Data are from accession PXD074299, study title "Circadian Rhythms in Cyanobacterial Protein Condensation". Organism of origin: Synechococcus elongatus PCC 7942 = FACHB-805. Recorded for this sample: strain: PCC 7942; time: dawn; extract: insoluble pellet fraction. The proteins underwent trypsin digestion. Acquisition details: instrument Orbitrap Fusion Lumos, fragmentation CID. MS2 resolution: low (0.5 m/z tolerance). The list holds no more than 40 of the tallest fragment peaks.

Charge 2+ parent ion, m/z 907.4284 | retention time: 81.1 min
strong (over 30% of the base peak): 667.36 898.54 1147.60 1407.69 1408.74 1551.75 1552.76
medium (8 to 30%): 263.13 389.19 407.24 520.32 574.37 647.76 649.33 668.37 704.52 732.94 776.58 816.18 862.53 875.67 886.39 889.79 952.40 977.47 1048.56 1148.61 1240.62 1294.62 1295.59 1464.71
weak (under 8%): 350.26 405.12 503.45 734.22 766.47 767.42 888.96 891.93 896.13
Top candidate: (tmt)-C(cam)IAC(cam)GADAVM(ox)IGSPF
Confidence in the match: 0.99
Not ruled out: nothing close
Modified residues: a TMT 6/10/11-plex tag on the N-terminus, carbamidomethylation on C1, carbamidomethylation on C4 and oxidation on M10 | Chemical formula: C74[13C]4H125N18[15N]O24S3 | Calculated mass: 1812.8412 Da | Precursor mass error: +0.6 ppm | Bond coverage: 11 of 14 | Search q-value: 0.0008 | Observed mass: 1812.842 Da | Specificity: one end was not made by the enzyme | Order not shown by the fragments: C1-I2, G5-A6, P14-F15
Peaks accounted for: {"263.13": "y2", "350.26": "y3", "407.24": "y4", "520.32": "y5", "667.36": "y6", "766.47": "y7", "952.40": "y9", "1240.62": "y12", "503.45": "b2", "574.37": "b3", "734.22": "b4", "862.53": "b6", "977.47": "b7", "1048.56": "b8", "1147.60": "b9", "1294.62": "b10", "1407.69": "b11", "1464.71": "b12", "1551.75": "b13", "389.19": "y4-H2O", "649.33": "y6-H2O", "898.54": "precursor-H2O²⁺", "668.37": "y6 M+1", "1148.61": "b9 M+1", "1295.59": "b10 M+1", "1408.74": "b11 M+1", "1552.76": "b13 M+1"}